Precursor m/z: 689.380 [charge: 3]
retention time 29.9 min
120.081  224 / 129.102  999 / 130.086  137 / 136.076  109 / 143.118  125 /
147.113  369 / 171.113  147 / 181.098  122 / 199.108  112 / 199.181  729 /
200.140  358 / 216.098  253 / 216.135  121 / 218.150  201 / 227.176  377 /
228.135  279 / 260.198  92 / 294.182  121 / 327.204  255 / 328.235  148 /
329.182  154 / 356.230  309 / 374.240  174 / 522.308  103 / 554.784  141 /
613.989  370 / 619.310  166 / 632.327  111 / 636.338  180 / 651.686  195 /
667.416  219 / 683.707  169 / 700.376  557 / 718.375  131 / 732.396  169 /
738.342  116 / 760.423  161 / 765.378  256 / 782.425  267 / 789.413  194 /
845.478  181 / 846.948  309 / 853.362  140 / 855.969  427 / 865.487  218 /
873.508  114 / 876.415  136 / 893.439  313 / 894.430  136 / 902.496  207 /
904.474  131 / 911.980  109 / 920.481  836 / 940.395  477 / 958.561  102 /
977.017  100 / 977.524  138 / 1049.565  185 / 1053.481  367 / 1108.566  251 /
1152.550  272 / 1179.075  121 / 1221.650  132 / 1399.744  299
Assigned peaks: y1 +K = 147.11; y2 +I = 260.20; y5 +FDN = 636.34; y6 +E = 765.38; y7 +Q = 893.44; y9 +SK = 1108.57; y9^2+ = 554.78; y10 +I = 1221.65; y12^2+ +DV = 718.38; y13^2+ +K = 782.43; y15^2+ +FE = 920.48; y15^3+ = 613.99; y16^2+ +L = 977.02; y16^3+ = 651.69; b2 +LL = 227.18; b3 +F = 374.24; b7 = 845.48; b8 +I = 958.56; b14^2+ = 846.95; y1-18 = 129.10; y1-17 = 130.09; y5-17 = 619.31; y7-17 = 876.42; b3-18 = 356.23; a2 = 199.18; p-17^3+ = 683.71; internal-SK = 216.14; internal-NI = 228.14; Imm-F = 120.08; y16^2+ M+1 = 977.52
Proposed sequence: LLFEKDVISKQEFDNIK [confident]
PTMs: none
Formula: C95H152N22O29
Theoretical neutral mass: 2065.1096 Da
Intensity explained: 54%
Cleavages seen: 13 of 16
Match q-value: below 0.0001
Taxon: Cellulophaga lytica
Neutral mass: 2065.118 Da
Apparently also in the isolation window: KAGVPTIPGSDGLLKDVAEAK (3+), giving b2 = 200.14; y2 = 218.15; y6 = 632.33; b7 = 667.42; y7 = 760.42; y8 = 873.51; y14 = 1399.74

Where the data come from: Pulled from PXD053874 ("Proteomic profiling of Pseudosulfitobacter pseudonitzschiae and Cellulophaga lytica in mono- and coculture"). The study's record names Cellulophaga lytica and Pseudosulfitobacter pseudonitzschiae. Sample details: material: cells from agar colonies; medium: RMAR agar (1.2% agar). Cleaved with trypsin. Spectra were acquired by HCD fragmentation; the instrument was Orbitrap Exploris 480.